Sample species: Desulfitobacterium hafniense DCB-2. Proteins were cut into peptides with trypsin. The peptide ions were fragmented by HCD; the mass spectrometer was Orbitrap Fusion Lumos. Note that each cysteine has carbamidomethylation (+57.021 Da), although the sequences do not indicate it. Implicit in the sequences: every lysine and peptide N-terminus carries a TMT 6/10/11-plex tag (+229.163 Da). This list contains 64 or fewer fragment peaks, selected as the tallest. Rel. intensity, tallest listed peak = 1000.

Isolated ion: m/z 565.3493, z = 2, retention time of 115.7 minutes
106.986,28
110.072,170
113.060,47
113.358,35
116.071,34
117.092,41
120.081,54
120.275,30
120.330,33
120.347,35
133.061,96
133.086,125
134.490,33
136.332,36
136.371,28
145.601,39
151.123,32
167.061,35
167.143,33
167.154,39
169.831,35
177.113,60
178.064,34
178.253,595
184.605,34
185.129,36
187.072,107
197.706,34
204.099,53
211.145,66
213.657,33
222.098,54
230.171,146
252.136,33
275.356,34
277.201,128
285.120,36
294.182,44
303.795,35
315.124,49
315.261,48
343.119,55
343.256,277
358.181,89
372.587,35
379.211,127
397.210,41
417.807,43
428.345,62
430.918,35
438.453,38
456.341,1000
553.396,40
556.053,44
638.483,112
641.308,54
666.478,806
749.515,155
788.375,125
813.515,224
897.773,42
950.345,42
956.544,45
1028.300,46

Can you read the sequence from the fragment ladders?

The precursor appears at m/z 565.3493 with charge 2+; its neutral mass is 1128.684 Da.

Reading from the N-terminal end, the b series starts at a proton (1.007):
b1 343.256: +342.249 = L/I with the terminal +229.16
b2 456.341: +113.085 = L/I
b3 553.396: +97.055 = P
b4 666.478: +113.082 = L/I
b5 813.515: +147.037 = M(+15.99)
Gap from the last b ion to MH+ - H2O: 298.17 = a gap, not read here

These singly charged ions give only part of the sequence: LLPLM[+15.9949][gap 298.17]. Any L could be I.

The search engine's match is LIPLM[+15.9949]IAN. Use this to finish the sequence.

IAN accounts for the 298.17 gap (calc. 298.164).
Its calculated mass is 1128.678 Da, and the precursor gives 1128.684.

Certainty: secure
Peak identities: b2 456.341, b4 666.478, b1 343.256, b5 813.515, b5-CH4SO 749.515, intact tag 230.171, a4 638.483, y2-NH3 187.072, y1 133.061, PLM[+15.9949] internal 358.181, IP internal 211.145, a2 428.345, y2 204.099, a1 315.261, b3 553.396, IA internal 185.129